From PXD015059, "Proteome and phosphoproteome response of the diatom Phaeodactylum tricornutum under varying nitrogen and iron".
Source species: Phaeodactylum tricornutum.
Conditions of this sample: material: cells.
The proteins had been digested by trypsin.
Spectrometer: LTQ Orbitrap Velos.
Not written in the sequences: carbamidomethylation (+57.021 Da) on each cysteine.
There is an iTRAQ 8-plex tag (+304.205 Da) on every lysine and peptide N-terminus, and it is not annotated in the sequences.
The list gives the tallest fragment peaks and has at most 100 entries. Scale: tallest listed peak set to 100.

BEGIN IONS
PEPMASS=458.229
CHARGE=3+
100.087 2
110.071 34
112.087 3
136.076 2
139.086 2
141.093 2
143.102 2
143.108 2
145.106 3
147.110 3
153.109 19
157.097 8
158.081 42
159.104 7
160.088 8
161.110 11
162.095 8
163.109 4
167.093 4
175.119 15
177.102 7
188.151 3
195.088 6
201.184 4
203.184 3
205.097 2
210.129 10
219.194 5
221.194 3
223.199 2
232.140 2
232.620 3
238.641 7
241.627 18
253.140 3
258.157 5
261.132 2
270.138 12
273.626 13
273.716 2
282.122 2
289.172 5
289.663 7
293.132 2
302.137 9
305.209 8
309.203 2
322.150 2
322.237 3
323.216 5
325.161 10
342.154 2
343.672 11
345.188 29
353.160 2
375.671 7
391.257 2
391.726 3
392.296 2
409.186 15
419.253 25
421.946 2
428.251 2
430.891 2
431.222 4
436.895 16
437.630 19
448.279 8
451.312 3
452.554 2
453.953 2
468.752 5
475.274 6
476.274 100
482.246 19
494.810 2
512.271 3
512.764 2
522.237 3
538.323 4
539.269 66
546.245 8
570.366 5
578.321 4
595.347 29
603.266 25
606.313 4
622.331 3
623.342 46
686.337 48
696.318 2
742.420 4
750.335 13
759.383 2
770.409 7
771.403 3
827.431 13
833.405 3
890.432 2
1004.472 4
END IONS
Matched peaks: b2 476.274, y5-CH4SO 539.269, y6-CH4SO 686.337, b3 623.342, immonium H 110.071, y3-CH4SO 345.188, a3 595.347, b1 419.253, y5 603.266, y4-CH4SO 482.246, y4-CH4SO²⁺ 241.627, precursor-CH4SO³⁺ 436.895, y3 409.186, y1 175.119, y4²⁺ 273.626, y6 750.335, b5 827.431, y5-CH4SO²⁺ 270.138, y6-CH4SO²⁺ 343.672, y5²⁺ 302.137, y4 546.245, a2 448.279, b4 770.409, y6²⁺ 375.671, int(GH) 195.088, y2-CH4SO 258.157, int(GH-CO) 167.093, a4 742.420, b3-NH3 606.313, immonium R-NH3 112.087, y7-CH4SO 833.405, precursor-NH3³⁺ 452.554, y5-H2O²⁺ 293.132, y2 322.150, int(GHS) 282.122, a1 391.257, int(FGH) 342.154, y3²⁺ 205.097, y8-CH4SO 890.432
Proposed sequence: NGFFGHSM(ox)R, probability 99%
PTMs: oxidation on M8
Molecular formula: C53[13C]7H89N18[15N]O16S
Theoretical neutral mass: 1371.6661 Da
Intensity explained: 67%
Species: Phaeodactylum tricornutum
Order not fixed by the main ion series: none